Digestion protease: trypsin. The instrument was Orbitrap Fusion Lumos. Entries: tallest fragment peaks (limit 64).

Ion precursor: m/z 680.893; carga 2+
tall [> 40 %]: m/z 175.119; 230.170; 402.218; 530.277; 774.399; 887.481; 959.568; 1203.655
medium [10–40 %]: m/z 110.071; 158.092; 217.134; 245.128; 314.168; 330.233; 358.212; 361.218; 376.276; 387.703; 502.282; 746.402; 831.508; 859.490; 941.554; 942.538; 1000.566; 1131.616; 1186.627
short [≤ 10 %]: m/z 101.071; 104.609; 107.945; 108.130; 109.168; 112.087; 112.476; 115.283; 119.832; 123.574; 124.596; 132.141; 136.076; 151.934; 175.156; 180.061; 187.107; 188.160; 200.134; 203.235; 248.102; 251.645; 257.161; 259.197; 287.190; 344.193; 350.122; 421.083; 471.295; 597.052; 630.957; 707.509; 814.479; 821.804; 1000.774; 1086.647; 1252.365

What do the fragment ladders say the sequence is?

With a charge of 2+, the precursor at m/z 680.893 amounts to 1359.771 Da as a neutral molecule.

y series, read from the C-terminus, beginning at water plus a proton (19.018):
y1 175.119: +156.101 = R
y ion 361.218: +186.099 = maybe W, or S + V; order not shown
y ion 831.508: +470.290 = a gap that this step does not resolve
y ion 959.568: +128.060 = Q
Last y -> MH+ (whole peptide): 401.21 = maybe D + G, after taking off the terminal +229.16; order not shown

b series, reading in from the N-terminus, initial value a proton (1.007):
b1 287.190: +286.183 = G with the terminal +229.16
b2 402.218: +115.028 = D
b3 530.277: +128.059 = Q
b5 774.399: +244.122 = maybe F + P, or L/I + M; order not shown
b6 887.481: +113.082 = L/I
b7 1000.566: +113.085 = L/I
End of the b ladder to MH+ - H2O: 342.20 = a gap that this step does not resolve

Combined: (+229.16)-GDQ<gap 244.122>LL<gap 186.099>R. These steps give only the mass of each gap. I and L are not distinguished.

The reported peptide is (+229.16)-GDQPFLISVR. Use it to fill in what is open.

244.122 Da is PF, whose residues add up to 244.121.
186.099 Da is SV, whose residues add up to 186.100.
Peptide mass: 1359.771 Da (calculated).

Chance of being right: 0.99
Fragment matches: 175.119 -> y1, 361.218 -> y3, 831.508 -> y7, 959.568 -> y8, 287.190 -> b1, 402.218 -> b2, 530.277 -> b3, 774.399 -> b5, 887.481 -> b6, 1000.566 -> b7, 158.092 -> y1-17, 257.161 -> y2-17, 344.193 -> y3-17, 814.479 -> y7-17, 941.554 -> y8-18, 942.538 -> y8-17, 259.197 -> a1, 502.282 -> a3, 746.402 -> a5, 859.490 -> a6, 187.107 -> int. SV, 217.134 -> int. PF-28, 245.128 -> int. PF, 358.212 -> int. PFL, 471.295 -> int. PFLI, 101.071 -> immonium Q, 112.087 -> immonium R-17, 230.170 -> cleaved tag